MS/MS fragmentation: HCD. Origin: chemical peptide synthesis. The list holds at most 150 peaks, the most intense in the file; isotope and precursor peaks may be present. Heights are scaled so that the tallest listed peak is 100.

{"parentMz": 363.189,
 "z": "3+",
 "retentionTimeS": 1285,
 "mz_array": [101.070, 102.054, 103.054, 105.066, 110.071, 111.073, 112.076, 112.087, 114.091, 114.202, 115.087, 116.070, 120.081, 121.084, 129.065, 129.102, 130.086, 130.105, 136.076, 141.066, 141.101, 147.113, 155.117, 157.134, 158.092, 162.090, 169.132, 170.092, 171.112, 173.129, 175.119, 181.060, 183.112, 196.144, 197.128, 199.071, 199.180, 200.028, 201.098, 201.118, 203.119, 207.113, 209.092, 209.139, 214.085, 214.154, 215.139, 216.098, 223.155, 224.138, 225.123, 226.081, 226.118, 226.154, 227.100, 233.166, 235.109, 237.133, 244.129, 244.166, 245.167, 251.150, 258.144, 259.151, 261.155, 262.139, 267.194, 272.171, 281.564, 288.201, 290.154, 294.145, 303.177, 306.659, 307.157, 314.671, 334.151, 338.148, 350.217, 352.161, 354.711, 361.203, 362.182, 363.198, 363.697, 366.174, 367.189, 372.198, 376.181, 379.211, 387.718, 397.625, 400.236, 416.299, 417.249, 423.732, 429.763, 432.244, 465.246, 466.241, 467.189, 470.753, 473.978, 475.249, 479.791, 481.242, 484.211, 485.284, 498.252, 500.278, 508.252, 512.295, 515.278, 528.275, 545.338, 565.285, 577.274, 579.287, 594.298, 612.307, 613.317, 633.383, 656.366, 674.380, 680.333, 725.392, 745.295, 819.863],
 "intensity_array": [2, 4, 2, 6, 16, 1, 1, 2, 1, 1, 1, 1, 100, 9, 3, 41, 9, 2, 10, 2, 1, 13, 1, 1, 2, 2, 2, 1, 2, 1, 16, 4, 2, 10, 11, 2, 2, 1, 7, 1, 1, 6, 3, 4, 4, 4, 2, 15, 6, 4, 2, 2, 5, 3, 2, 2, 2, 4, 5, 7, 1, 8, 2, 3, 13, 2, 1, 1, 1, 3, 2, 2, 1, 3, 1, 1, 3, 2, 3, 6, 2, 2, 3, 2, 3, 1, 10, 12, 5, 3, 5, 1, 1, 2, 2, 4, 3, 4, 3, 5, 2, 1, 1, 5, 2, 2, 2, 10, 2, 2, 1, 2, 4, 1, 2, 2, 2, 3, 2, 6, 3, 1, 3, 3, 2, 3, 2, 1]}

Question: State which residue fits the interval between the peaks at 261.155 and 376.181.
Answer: Difference 115.026, in line with aspartate (D) (residue mass 115.027).

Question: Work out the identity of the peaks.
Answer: y1 (147.113) | y2 (261.155) | y3 (376.181) | y4 (475.249) | y5 (612.307) | y5++ (306.659) | y6 (725.392) | b2 (235.109) | y1-H2O (129.102) | y1-NH3 (130.086) | y2-NH3 (244.129) | y5-H2O (594.298) | a2 (207.113) | int. IHV (350.217) | int. HVD (352.161) | int. IHVD (465.246) | int. SQIH (466.241) | immonium Q (101.070) | immonium H (110.071) | immonium F (120.081) | immonium H iso1 (111.073) | immonium F iso1 (121.084) | y1-H2O iso1 (130.105) | y5 iso1 (613.317)

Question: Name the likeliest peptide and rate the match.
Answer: FSQIHVDNK
Probability correct: 99%

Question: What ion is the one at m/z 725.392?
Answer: The ion y6 gives the peak at m/z 725.392; it corresponds to the last 6 residues (IHVDNK), charge 1+.

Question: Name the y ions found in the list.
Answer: y1, y2, y3, y4, y5 and y6.

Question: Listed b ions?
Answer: b2.